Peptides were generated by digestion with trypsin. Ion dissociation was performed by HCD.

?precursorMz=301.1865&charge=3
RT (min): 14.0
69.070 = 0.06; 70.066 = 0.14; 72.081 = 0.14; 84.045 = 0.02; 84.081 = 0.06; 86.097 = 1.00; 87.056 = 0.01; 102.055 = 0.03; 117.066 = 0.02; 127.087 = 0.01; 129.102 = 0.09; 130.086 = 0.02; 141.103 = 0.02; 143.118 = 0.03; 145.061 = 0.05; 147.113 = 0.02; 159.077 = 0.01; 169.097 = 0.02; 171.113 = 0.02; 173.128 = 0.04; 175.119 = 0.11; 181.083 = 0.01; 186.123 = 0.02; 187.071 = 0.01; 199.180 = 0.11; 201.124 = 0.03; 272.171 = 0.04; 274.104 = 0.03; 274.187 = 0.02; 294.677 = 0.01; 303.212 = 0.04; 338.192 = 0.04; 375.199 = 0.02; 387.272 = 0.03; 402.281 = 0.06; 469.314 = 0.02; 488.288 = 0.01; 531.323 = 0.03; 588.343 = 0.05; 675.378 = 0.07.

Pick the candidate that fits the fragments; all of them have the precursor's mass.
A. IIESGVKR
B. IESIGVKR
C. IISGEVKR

C, namely IISGEVKR.

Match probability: 99%
Marked peaks: 175.119 = y1, 303.212 = y2, 402.281 = y3, 531.323 = y4, 588.343 = y5, 294.677 = y5++, 675.378 = y6, 338.192 = y6++, 199.180 = a2, 117.066 = internal-SG-CO, 145.061 = internal-SG, 159.077 = internal-GE-CO, 173.128 = internal-IS-CO, 187.071 = internal-GE, 201.124 = internal-IS, 274.104 = internal-SGE, 72.081 = Imm-V, 84.045 = Imm-E-H2O, 84.081 = Imm-K-NH3, 86.097 = Imm-L/I, 102.055 = Imm-E